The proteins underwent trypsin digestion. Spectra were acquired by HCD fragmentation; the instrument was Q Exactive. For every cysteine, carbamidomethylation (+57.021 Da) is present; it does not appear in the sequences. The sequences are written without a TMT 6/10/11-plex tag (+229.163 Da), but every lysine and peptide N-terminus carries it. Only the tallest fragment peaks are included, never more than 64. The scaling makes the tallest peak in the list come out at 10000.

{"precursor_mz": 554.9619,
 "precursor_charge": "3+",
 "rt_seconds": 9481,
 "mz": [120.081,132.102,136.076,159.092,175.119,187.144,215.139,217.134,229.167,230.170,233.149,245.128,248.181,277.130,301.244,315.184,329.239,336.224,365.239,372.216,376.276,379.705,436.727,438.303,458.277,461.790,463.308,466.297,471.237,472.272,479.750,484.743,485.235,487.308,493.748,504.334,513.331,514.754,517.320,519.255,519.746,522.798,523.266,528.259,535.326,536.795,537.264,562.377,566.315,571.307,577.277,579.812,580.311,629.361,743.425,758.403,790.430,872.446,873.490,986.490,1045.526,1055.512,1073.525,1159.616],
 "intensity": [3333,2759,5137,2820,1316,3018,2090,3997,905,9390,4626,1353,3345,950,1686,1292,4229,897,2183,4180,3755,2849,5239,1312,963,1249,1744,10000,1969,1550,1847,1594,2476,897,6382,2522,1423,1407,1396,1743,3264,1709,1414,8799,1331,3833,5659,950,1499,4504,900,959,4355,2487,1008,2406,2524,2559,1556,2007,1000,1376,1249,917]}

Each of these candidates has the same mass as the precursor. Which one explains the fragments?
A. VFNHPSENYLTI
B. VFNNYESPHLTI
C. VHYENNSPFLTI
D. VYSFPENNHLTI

Candidate C.

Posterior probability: 0.99
Fragment assignments: immonium F 120.081, y1 132.102, immonium Y 136.076, y2-H2O 215.139, int PF-CO 217.134, whole tag 230.170, y2 233.149, int PF 245.128, a1 301.244, b3²⁺ 315.184, b1 329.239, b4²⁺ 379.705, b5²⁺ 436.727, a2 438.303, b2 466.297, b6-H2O²⁺ 484.743, b6-NH3²⁺ 485.235, b6²⁺ 493.748, b7-H2O²⁺ 528.259, b7²⁺ 537.264, b8-NH3²⁺ 577.277, b3 629.361, b4 758.403, b5 872.446, b6 986.490, a7 1045.526, b7-H2O 1055.512, b7 1073.525